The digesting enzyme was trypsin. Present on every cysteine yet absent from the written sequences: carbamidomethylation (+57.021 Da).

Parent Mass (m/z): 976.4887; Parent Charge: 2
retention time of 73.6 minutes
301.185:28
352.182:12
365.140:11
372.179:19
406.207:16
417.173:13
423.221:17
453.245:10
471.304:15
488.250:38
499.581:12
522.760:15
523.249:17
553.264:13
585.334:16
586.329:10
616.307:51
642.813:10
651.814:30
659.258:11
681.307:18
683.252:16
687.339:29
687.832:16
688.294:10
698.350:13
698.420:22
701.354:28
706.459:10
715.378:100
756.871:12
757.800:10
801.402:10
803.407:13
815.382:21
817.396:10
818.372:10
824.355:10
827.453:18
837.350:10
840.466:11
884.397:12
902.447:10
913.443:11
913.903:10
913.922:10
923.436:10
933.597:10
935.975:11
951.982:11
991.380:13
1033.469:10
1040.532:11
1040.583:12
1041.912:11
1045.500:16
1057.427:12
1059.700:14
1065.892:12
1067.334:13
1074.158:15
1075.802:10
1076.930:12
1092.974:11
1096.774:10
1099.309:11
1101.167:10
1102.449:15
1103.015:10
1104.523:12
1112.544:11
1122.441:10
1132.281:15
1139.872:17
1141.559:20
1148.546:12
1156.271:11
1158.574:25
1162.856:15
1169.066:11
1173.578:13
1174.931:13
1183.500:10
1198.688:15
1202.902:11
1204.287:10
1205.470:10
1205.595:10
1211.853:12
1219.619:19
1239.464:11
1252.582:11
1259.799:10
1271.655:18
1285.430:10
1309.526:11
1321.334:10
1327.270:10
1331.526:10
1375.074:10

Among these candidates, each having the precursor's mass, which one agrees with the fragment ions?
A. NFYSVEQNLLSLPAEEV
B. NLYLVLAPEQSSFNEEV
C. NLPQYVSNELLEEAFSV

Best fit: C
Looking at matched b and y ions, we get 0 for A, 0 for B and 9 for C.

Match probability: 0.99
Fragment annotation: 352.182 -> y3 | 423.221 -> y4 | 453.245 -> b4 | 488.250 -> internal PQYV | 616.307 -> b5 | 681.307 -> y6 | 698.350 -> b6-NH3 | 715.378 -> b6 | 1045.500 -> b9 | 1141.559 -> b10-NH3 | 1158.574 -> b10 | 1271.655 -> b11